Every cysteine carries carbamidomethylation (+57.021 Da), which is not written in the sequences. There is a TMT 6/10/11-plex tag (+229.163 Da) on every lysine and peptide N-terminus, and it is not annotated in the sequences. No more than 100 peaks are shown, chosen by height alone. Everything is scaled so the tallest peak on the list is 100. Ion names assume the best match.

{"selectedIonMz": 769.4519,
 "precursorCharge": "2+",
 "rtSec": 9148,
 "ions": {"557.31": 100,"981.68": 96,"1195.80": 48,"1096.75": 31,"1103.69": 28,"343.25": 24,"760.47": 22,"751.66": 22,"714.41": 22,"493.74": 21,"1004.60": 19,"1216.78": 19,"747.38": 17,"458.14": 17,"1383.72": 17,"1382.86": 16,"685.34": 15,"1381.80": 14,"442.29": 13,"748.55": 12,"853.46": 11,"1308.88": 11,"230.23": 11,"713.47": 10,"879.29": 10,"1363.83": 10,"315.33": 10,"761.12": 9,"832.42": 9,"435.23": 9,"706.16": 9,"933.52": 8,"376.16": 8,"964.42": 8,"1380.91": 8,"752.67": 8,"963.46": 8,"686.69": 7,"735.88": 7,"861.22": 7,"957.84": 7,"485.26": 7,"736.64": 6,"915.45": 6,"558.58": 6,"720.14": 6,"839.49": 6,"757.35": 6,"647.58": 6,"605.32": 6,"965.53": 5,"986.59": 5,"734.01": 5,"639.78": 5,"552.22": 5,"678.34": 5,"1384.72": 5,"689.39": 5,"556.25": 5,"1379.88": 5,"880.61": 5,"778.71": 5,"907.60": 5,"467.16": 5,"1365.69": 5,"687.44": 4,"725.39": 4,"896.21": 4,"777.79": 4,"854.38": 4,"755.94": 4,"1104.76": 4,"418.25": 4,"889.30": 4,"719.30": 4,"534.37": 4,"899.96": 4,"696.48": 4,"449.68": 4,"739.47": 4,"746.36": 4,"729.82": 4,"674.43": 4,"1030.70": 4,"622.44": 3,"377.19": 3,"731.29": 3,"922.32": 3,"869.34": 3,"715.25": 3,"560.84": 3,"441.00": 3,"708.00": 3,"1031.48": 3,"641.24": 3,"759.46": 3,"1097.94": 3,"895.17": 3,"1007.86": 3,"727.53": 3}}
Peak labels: {"435.23": "y3+", "534.37": "y4+", "605.32": "y5+", "853.46": "y7+", "981.68": "y8+", "1096.75": "y9+", "1195.80": "y10+", "343.25": "b1+", "442.29": "b2+", "557.31": "b3+", "685.34": "b4+", "832.42": "b5+", "933.52": "b6+", "1004.60": "b7+", "1103.69": "b8+", "1216.78": "b9+", "1363.83": "b10+", "689.39": "y6-NH3+", "915.45": "b6-H2O+", "986.59": "b7-H2O+", "315.33": "a1+", "760.47": "precursor-H2O++", "854.38": "y7+ isotope", "1097.94": "y9+ isotope", "1104.76": "b8+ isotope"}
Possible peptides: {"LVDQFTAVLFR": "99%"}
Modifications: only the fixed ones | Formula: C70[13C]4H117N16[15N]O18 | Theoretical neutral mass: 1536.8867 Da | Matched intensity: 50% | Cleavages seen: 10 of 10 | Organism: Paratrimastix pyriformis | Residues whose order the peaks leave open: none

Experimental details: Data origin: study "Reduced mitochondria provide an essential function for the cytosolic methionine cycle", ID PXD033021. Taxon: Paratrimastix pyriformis. Enzymatic digestion was performed using trypsin. These are CID spectra acquired on Orbitrap Fusion. MS2 resolution: low (0.5 m/z tolerance).